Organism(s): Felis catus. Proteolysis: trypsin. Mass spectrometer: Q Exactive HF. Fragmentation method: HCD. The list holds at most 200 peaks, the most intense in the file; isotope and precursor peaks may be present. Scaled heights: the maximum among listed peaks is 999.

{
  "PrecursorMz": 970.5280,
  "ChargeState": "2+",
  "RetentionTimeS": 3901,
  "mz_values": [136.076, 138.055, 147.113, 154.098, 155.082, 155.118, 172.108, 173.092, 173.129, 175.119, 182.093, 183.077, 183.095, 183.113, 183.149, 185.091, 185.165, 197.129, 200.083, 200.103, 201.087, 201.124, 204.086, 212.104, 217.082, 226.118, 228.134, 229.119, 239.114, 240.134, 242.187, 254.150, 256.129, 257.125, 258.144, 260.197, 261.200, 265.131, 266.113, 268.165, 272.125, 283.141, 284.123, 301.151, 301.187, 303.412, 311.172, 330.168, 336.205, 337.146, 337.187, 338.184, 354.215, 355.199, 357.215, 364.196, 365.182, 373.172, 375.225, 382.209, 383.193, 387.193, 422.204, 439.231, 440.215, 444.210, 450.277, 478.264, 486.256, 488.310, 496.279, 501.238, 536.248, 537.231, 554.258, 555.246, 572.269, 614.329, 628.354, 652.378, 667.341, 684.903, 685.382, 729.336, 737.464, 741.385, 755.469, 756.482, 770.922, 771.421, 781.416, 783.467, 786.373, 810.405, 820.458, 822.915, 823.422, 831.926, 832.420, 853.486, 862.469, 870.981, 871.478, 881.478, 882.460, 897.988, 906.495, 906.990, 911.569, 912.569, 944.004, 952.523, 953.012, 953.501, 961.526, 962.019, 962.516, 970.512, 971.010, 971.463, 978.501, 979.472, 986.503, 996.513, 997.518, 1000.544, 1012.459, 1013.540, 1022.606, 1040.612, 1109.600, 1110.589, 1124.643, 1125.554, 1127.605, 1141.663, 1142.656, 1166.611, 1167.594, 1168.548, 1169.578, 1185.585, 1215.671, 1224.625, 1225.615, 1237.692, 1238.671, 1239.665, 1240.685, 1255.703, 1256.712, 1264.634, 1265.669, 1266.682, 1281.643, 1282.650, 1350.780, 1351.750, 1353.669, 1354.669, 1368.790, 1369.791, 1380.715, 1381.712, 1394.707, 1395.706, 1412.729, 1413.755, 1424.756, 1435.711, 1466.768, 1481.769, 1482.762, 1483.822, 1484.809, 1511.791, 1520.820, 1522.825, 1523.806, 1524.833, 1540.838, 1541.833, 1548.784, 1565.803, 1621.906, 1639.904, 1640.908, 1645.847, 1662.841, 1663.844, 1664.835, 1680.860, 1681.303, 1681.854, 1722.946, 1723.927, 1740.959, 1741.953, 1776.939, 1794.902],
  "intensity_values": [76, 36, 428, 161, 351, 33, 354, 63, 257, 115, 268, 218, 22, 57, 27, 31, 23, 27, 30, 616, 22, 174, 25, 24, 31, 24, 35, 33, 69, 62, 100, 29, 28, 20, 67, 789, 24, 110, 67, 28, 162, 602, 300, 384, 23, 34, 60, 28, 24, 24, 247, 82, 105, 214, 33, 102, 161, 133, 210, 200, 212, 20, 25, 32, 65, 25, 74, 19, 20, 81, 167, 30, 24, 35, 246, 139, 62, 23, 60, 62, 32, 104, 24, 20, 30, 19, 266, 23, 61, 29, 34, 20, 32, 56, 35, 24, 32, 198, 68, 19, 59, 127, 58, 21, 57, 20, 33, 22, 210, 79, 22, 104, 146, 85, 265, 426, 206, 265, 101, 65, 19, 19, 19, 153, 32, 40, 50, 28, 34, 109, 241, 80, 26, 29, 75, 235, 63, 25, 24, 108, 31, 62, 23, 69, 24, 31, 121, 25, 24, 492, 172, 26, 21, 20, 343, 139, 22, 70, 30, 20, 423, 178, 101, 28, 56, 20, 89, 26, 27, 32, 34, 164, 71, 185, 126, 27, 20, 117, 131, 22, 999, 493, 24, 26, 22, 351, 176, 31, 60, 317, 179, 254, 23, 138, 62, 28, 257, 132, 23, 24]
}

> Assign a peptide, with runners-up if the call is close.
1) QATVGDINTERPGLLDLK (prob. 0.99)

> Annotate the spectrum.
147.113 y1, 260.197 y2, 375.225 y3, 488.310 y4, 755.469 y7, 911.569 y8, 1040.612 y9, 1141.663 y10, 1255.703 y11, 628.354 y11++, 1368.790 y12, 684.903 y12++, 1483.822 y13, 1540.838 y14, 770.922 y14++, 1639.904 y15, 820.458 y15++, 1740.959 y16, 870.981 y16++, 906.495 y17++, 200.103 b2, 301.151 b3, 572.269 b6, 1185.585 b11, 1680.860 b16, 242.187 y2-H2O, 357.215 y3-H2O, 737.464 y7-H2O, 1022.606 y9-H2O, 1124.643 y10-NH3, 1237.692 y11-H2O, 1238.671 y11-NH3, 1350.780 y12-H2O, 1351.750 y12-NH3, 1522.825 y14-H2O, 1523.806 y14-NH3, 1621.906 y15-H2O, 1722.946 y16-H2O, 1723.927 y16-NH3, 862.469 y16-NH3++, 897.988 y17-NH3++, 182.093 b2-H2O, 183.077 b2-NH3, 283.141 b3-H2O, 284.123 b3-NH3, 382.209 b4-H2O, 383.193 b4-NH3, 439.231 b5-H2O, 440.215 b5-NH3, 554.258 b6-H2O, 555.246 b6-NH3, 667.341 b7-H2O, 1012.459 b10-NH3, 1264.634 b12-H2O, 1435.711 b14-NH3, 1662.841 b16-H2O, 1663.844 b16-NH3, 831.926 b16-H2O++, 172.108 a2, 961.526 precursor-H2O++, 962.019 precursor-NH3++, 155.082 internal PG, 173.092 internal AT, 173.129 internal TV-CO, 183.113 internal TV-H2O, 201.124 internal TV, 228.134 internal IN, 229.119 internal DI, 240.134 internal TVG-H2O, 258.144 internal TVG, 268.165 internal PGL, 272.125 internal VGD, 373.172 internal TVGD, 444.210 internal DINT, 496.279 internal PGLLD, 183.095 b2-H2O iso1, 261.200 y2 iso1, 771.421 y14++ iso1, 832.420 b16-H2O++ iso1, 871.478 y16++ iso1, 906.990 y17++ iso1, 912.569 y8 iso1, 962.516 precursor-NH3++ iso1, 1239.665 y11-NH3 iso1, 1256.712 y11 iso1, 1369.791 y12 iso1, 1541.833 y14 iso1, 1640.908 y15 iso1, 1664.835 b16-NH3 iso1, 1681.854 b16 iso1, 1741.953 y16 iso1

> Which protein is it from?
Acyl-CoA-binding protein (REEP5, A0ABI7WN12), residues 124 to 141.

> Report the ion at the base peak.
At m/z 1540.838 the ion is y14, which denotes the last 14 residues (GDINTERPGLLDLK), charge 1+.